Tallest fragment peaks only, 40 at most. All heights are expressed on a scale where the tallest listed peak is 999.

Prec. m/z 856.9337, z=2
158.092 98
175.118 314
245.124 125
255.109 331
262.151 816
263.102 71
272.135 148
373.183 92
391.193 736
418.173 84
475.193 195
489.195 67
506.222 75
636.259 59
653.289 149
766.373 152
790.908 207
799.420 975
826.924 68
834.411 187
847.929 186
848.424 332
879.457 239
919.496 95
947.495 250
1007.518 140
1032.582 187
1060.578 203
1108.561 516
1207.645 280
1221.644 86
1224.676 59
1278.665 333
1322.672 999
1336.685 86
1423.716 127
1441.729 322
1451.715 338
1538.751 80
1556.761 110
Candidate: DRYGITQLIFDESR
Estimated confidence: 99%
Lower-ranked matches: none in contention
Modifications: none; Calculated mass: 1711.8529 Da; Share of listed intensity explained: 97%; From protein: Aspartate--tRNA ligase (aspS, A5FKJ2); Position in protein: 41-54; Species: Flavobacterium johnsoniae
Assigned peaks: b(11)+ (1322.672) | y(13)++ (799.420) | y(2)+ (262.151) | y(3)+ (391.193) | y(9)+ (1108.561) | b(12)+ (1451.715) | y(11)+ (1278.665) | p-NH3++ (848.424) | b(2)-NH3+ (255.109) | y(12)+ (1441.729) | y(1)+ (175.118) | b(10)+ (1207.645) | b(8)+ (947.495) | y(7)+ (879.457) | y(13)-NH3++ (790.908) | b(9)+ (1060.578) | b(4)-NH3+ (475.193) | a(9)+ (1032.582) | b(7)+ (834.411) | p-H2O++ (847.929) | y(6)+ (766.373) | y(5)+ (653.289) | b(2)+ (272.135) | y(8)+ (1007.518) | y(12)-H2O+ (1423.716) | y(2)-NH3+ (245.124) | y(1)-NH3+ (158.092) | a(8)+ (919.496) | y(3)-H2O+ (373.183) | y(10)+ (1221.644) | b(3)-NH3+ (418.173) | b(13)+ (1538.751) | y(4)+ (506.222) | internal-FD (263.102) | y(4)-NH3+ (489.195) | y(5)-NH3+ (636.259)

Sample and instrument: The material is from Flavobacterium johnsoniae UW101. The sample: strain: UW101; extract: SDS-PAGE gel bands, trypsin digest. The protease here was trypsin. Instrument used: Orbitrap Fusion Lumos.